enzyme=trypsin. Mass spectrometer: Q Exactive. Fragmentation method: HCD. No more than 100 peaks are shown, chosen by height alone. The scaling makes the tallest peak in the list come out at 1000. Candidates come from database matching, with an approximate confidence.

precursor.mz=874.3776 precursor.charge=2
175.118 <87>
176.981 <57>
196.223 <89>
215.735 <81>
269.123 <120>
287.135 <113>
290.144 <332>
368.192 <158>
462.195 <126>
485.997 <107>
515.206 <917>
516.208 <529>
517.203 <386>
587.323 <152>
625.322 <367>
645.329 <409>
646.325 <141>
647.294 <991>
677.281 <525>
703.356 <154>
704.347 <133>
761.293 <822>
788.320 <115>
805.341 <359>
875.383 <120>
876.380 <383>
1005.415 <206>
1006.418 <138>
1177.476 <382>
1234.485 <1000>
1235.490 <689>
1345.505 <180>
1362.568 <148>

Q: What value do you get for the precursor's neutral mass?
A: First m/z − 1.00728, then × 2: 1746.741 Da.

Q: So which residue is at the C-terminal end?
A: Arginine, R.

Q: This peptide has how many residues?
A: The peptide has 18 residues.

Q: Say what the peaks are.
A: 175.118 is y1 +R | 290.144 is y2 +D | 462.195 is y4 +GD | 677.281 is y6 +SQ | 805.341 is y7 +Q | 876.380 is y8 +A | 1005.415 is y9 +E | 1177.476 is y11 +GD | 1234.485 is y12 +G | 1362.568 is y13 +Q | 788.320 is y7-NH3 | 1345.505 is y13-NH3 | 368.192 is b5-H2O | 269.123 is int GTQ-H2O | 287.135 is int GTQ | 1006.418 is y9 M+1 | 1235.490 is y12 M+1

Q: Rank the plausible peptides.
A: {"VGAGTQGGDEAQSQGDDR": "99%"}

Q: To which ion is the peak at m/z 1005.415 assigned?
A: Ion y9 is the peak at m/z 1005.415: the last 9 residues (EAQSQGDDR), charge 1+.

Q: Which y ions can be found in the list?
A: y1, y2, y4, y6, y7, y8, y9, y11, y12 and y13.

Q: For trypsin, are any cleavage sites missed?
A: No.

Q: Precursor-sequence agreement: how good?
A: m/z (calc) = 874.3775; error = +0.1 ppm.